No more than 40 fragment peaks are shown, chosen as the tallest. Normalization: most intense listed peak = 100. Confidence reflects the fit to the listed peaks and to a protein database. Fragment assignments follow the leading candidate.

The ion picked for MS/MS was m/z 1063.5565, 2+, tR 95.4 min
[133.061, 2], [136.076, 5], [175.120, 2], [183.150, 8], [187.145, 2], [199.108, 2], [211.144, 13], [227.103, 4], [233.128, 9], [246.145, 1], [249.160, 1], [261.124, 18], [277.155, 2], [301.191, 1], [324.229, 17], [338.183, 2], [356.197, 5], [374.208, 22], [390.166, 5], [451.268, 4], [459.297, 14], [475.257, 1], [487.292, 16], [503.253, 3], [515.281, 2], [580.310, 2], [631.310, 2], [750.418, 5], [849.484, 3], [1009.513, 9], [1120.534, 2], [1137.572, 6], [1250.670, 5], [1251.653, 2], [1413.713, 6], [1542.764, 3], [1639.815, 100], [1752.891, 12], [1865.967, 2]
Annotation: {"175.120": "y1", "338.183": "y2", "451.268": "y3", "580.310": "y4", "750.418": "y5", "849.484": "y6", "1009.513": "y7", "1137.572": "y8", "1250.670": "y9", "1413.713": "y10", "1542.764": "y11", "1639.815": "y12", "1752.891": "y13", "1865.967": "y14", "261.124": "b2", "374.208": "b3", "487.292": "b4", "356.197": "b3-H2O", "233.128": "a2", "459.297": "a4", "183.150": "int PI-CO", "199.108": "int PE-CO", "211.144": "int PI", "227.103": "int PE", "249.160": "int YL-CO", "277.155": "int YL", "324.229": "int PIL", "390.166": "int PEY", "503.253": "int LPEY", "631.310": "int PEYLQ", "136.076": "imm(Y)"}
Proposed peptide: YPILPEYLQC[Carbamidomethyl]VK[Acetyl]ELYR (0.90)
Elemental formula: C100H152N22O27S; Monoisotopic mass: 2125.0918 Da; Precursor error: +3.1 ppm; Intensity explained: 96%; Protein match: Ovalbumin (SERPINB14, P01012); Organism: Gallus gallus; Measured neutral mass: 2125.098 Da

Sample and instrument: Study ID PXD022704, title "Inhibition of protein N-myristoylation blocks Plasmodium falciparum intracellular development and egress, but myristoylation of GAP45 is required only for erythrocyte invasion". Biological source: Plasmodium falciparum 3D7. Sample details: strain: 3D7; material: schizont-stage parasites (saponin-lysed infected erythrocytes); treatment: vehicle (DMSO); time: 11 hours labelling, 34 to 45 hours post-invasion; medium: RPMI 1640 with Albumax II; extract: YnMyr-labelled proteins, neutravidin enriched. Cleavage enzyme: trypsin. The experiment used Q Exactive as its mass spectrometer.